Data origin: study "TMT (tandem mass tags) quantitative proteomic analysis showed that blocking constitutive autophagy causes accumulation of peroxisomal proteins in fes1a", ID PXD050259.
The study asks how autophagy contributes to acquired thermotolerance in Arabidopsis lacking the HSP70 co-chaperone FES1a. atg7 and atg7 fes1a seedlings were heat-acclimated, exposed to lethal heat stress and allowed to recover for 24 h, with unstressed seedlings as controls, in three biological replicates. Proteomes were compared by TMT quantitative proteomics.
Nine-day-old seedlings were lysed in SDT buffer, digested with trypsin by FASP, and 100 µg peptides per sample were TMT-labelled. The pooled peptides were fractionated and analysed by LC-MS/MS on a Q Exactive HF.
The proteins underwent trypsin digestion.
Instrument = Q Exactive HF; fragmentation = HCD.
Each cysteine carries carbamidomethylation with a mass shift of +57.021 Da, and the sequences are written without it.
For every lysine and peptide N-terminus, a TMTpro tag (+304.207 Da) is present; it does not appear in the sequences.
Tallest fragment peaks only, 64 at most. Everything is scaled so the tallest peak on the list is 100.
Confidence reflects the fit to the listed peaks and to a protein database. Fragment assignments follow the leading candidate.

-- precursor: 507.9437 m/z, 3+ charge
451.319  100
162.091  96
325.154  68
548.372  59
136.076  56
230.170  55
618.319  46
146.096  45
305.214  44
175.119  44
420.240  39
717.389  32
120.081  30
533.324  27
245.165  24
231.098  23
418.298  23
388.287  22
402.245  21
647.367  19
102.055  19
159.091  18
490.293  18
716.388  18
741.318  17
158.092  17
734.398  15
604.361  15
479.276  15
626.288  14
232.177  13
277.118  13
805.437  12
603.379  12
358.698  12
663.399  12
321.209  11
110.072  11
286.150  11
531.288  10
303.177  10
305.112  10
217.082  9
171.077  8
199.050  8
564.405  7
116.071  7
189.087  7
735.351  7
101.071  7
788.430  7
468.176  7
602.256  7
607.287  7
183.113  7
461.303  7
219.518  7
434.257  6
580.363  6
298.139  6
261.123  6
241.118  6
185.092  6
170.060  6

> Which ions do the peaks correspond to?
618.319: y6 | 305.214: tag ion | 175.119: y1 | 717.389: y7 | 533.324: b2 | 418.298: b1 | 402.245: y4 | 647.367: b3 | 102.055: imm. E | 716.388: b4-H2O | 158.092: y1-NH3 | 734.398: b4 | 805.437: b5 | 286.150: y3-NH3 | 531.288: y5 | 303.177: y3 | 788.430: y8

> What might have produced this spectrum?
LDNSAVSEVGAR
Probability correct: 99%